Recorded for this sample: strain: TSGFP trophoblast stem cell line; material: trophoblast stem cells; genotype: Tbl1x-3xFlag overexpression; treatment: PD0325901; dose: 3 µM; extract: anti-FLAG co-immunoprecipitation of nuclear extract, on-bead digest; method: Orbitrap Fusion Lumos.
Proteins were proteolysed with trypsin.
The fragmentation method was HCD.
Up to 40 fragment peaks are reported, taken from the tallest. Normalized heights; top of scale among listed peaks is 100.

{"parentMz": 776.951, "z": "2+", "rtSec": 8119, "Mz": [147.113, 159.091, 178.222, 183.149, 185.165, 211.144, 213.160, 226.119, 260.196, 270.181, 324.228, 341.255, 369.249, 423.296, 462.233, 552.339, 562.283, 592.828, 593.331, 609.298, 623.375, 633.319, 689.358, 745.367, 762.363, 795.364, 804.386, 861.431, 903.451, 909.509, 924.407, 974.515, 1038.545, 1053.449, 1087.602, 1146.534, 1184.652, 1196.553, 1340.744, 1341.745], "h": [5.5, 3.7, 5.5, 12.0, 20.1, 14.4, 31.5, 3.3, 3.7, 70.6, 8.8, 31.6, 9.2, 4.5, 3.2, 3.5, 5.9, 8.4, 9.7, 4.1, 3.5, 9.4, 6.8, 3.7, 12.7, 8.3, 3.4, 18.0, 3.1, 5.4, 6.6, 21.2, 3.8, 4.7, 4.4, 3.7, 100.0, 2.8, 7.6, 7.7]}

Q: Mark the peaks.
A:
y1 +K 147.113
y5 562.283
y6 +A 633.319
y7 +Q(+0.98) 762.363
y8 +V 861.431
y9 +I 974.515
y10 +I 1087.602
y11 +P 1184.652
y11^2 592.828
y13 +GV 1340.744
b2 +VL 213.160
b3 +G 270.181
b4 +V 369.249
a2 185.165
a4 341.255
int(PI-CO) 183.149
int(PI) 211.144
int(PII) 324.228
int(VPII) 423.296
int(PIIVQ(+0.98)) 552.339
int(PIIVQ(+0.98)A) 623.375
y11^2 M+1 593.331
y13 M+1 1341.745

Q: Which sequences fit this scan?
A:
  VLGVPIIVQ(+0.98)ASQAEK (99%)

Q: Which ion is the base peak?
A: The peak at m/z 1184.652 comes from y11, that is, the last 11 residues (PIIVQASQAEK), charge 1+.

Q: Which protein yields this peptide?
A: RNA-binding protein 39 (Rbm39, Q8VH51), residues 218 to 232.

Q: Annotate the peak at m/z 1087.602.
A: The identity of the m/z 1087.602 peak is y10: the last 10 residues (IIVQASQAEK), charge 1+.

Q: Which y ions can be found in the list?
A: y1, y5, y6, y7, y8, y9, y10, y11 and y13.